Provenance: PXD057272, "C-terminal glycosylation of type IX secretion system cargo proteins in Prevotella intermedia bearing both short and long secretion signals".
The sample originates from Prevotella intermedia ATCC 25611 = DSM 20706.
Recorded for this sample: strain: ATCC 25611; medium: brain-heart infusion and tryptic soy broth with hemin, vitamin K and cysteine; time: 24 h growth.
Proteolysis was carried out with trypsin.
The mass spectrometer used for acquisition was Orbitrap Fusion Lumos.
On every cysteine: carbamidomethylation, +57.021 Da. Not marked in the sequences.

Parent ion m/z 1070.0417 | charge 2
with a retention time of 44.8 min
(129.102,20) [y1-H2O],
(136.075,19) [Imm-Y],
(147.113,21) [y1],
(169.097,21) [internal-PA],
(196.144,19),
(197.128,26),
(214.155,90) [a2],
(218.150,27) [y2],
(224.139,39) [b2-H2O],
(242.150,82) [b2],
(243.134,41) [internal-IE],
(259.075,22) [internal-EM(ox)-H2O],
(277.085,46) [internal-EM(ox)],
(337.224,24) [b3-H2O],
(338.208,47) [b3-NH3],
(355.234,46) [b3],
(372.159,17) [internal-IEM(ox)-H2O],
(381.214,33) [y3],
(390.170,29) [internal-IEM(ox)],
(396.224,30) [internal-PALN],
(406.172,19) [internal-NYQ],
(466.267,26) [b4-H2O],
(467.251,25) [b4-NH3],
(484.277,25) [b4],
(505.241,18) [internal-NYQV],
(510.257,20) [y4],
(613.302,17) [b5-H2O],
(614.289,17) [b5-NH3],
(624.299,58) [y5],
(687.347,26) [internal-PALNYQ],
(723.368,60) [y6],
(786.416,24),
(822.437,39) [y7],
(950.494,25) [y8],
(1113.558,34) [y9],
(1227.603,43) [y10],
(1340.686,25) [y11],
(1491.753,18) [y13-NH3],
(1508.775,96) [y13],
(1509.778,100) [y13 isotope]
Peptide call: QLIEM(ox)PALNYQVVNEYAK
Estimated confidence: 0.99
Formula: C96H151N23O30S; Error: -1.4 ppm; Explained intensity: 95%; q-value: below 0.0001